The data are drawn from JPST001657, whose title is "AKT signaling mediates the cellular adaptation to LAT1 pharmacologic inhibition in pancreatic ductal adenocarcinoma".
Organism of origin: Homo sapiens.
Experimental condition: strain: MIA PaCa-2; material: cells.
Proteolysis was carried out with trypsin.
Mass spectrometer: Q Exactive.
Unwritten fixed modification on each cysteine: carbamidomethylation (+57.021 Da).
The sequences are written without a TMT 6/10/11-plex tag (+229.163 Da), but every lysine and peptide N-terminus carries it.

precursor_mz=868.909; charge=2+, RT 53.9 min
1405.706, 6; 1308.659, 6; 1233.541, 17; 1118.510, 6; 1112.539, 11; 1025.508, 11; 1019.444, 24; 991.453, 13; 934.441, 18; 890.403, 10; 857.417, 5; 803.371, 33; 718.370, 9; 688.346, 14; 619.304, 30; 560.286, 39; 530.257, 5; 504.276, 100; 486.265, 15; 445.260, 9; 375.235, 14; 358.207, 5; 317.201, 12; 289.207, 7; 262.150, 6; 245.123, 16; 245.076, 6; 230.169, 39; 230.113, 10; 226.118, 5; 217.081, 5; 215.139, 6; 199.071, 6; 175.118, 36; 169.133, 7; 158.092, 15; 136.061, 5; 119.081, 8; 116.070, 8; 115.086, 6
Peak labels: y1 (175.12), y2 (262.15), y3 (375.24), y4 (504.28), y5 (619.30), y6 (718.37), y8 (934.44), b1 (317.20), b2 (445.26), b3 (560.29), b4 (688.35), b5 (803.37), b6 (890.40), b7 (1019.44), b8 (1118.51), b9 (1233.54), y1-NH3 (158.09), y2-NH3 (245.12), y3-NH3 (358.21), y4-H2O (486.27), a1 (289.21), a7 (991.45), internal SE-H2O (199.07), internal SE (217.08), internal N[Deamidated]E (245.08), intact tag (230.17)
ID: SQDQDSEVN[Deamidated]ELSR
Chance of being right: 99%
Theoretical neutral mass: 1735.8063 Da
Matched intensity: 83%
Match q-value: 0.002
Organism: Homo sapiens
Order not fixed by the main ion series: none